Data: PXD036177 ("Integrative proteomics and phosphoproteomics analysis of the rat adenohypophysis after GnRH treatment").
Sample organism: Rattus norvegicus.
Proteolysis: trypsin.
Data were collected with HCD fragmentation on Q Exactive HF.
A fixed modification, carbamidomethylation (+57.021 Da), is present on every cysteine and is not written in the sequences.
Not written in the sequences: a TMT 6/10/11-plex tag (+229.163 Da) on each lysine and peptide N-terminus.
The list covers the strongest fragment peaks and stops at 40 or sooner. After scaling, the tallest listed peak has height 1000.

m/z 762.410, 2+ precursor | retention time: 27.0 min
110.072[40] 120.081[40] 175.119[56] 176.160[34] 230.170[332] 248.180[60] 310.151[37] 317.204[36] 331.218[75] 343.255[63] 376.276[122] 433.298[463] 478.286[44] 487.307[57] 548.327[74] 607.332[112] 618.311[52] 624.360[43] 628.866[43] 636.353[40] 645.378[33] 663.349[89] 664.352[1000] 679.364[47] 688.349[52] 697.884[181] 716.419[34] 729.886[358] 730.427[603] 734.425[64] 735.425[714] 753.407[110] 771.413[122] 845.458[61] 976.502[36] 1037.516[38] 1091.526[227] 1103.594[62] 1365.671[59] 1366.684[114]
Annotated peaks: 376.276 -> y1 +K | 433.298 -> y2 +G | 548.327 -> y3 +N(deam) | 679.364 -> y4 +M | 1037.516 -> y8 | 317.204 -> b1 +S | 487.307 -> b3 +GL | 645.378 -> b5 +GT | 716.419 -> b6 +A | 845.458 -> b7 +E | 976.502 -> b8 +M | 1091.526 -> b9 +N(deam) | 753.407 -> precursor-18^2 | 230.170 -> intact tag
First choice: SGLGTAEMN(deam)GK
Conf.: 0.99
Modifications: deamidation on N9 | Elemental formula: C58[13C]8H112N14[15N]2O22S | Calculated mass: 1522.8067 Da | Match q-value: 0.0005 | Residues the ladder does not order: G2-L3, G4-T5